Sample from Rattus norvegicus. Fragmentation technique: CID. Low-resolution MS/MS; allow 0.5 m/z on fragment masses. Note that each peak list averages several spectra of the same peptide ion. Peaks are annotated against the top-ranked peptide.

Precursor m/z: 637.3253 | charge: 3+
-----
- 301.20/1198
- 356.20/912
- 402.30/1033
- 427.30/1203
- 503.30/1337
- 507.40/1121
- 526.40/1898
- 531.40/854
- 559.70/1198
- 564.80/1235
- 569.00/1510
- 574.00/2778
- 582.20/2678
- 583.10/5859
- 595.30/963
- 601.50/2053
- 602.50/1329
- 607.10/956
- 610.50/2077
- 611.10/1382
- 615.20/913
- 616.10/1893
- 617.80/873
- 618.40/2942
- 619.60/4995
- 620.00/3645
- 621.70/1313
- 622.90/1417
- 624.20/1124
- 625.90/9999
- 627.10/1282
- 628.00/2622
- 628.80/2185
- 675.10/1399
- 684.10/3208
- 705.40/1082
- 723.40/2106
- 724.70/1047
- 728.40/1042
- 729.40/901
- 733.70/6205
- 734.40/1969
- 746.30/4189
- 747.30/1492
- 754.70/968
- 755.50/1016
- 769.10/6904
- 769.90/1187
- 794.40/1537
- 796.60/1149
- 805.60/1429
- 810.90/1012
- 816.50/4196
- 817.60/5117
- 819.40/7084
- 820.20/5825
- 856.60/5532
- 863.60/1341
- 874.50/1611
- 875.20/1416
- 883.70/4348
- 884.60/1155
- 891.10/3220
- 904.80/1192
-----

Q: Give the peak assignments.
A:
301.20 → y3
402.30 → y4
531.40 → y5
618.40 → y6
746.30 → y7
619.60 → y11++
684.10 → y12++
733.70 → y13++
769.10 → y14++
819.40 → y15++
883.70 → y17++
583.10 → b12++
805.60 → b16++
728.40 → y7-H2O
356.20 → b5-H2O
526.40 → b11++ or b7-H2O
747.30 → y7 iso1

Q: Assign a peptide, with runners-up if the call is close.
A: GSGATAVEQHLLQSETPGK
Reliability: 0.99
Close rivals: none

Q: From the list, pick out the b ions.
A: b12 and b16.

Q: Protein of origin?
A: Sodium-dependent glucose transporter 1 (Mfsd4b, Q80T22), residues 5 to 23.